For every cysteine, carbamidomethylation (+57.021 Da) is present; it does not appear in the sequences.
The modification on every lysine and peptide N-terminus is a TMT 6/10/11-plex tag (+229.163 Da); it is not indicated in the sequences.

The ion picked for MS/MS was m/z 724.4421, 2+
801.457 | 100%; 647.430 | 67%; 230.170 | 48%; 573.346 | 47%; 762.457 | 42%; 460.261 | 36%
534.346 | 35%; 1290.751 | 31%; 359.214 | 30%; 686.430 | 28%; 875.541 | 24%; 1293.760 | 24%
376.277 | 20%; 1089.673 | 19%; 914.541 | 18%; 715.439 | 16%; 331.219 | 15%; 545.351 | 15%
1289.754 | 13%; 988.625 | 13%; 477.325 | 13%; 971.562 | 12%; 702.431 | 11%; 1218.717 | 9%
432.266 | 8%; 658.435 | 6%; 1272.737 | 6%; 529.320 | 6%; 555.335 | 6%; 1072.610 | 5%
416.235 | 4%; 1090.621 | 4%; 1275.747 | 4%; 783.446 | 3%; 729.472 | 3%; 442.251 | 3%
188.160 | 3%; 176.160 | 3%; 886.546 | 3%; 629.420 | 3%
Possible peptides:
#1 ETLIDLGTK, 0.99
Elemental formula: C59[13C]8H116N12[15N]2O20 | Error: -0.2 ppm | Cleavages seen: 8 of 8 | Source protein: Carbamoyl-phosphate synthase [ammonia], mitochondrial (Cps1, Q8C196) | Location: 604-612 | Observed mass: 1446.870 Da | Residues the ladder does not order: none
Interpreted peaks: 801.46: b5, 647.43: y4, 230.17: whole tag, 573.35: b3, 762.46: y5, 460.26: b2, 534.35: y3, 359.21: b1, 686.43: b4, 875.54: y6, 376.28: y1, 1089.67: y8, 914.54: b6, 715.44: precursor-H2O^2+, 331.22: a1, 545.35: a3, 988.63: y7, 477.33: y2, 971.56: b7, 432.27: a2, 658.44: a4, 555.34: b3-H2O, 1072.61: b8, 783.45: b5-H2O, 442.25: b2-H2O, 886.55: a6, 629.42: y4-H2O

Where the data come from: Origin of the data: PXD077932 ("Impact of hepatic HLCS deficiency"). Taxonomy: Mus musculus. Sample details: run type: fraction series; material: liver; genotype: Hlcs floxed; time: 24 h fasted; tmt mix: eGFP-injected control and iCre-injected Hlcs liver knockout; fraction: 5. The digest was prepared with trypsin. Peptides were fragmented with HCD and the spectra were recorded on Orbitrap Fusion Lumos.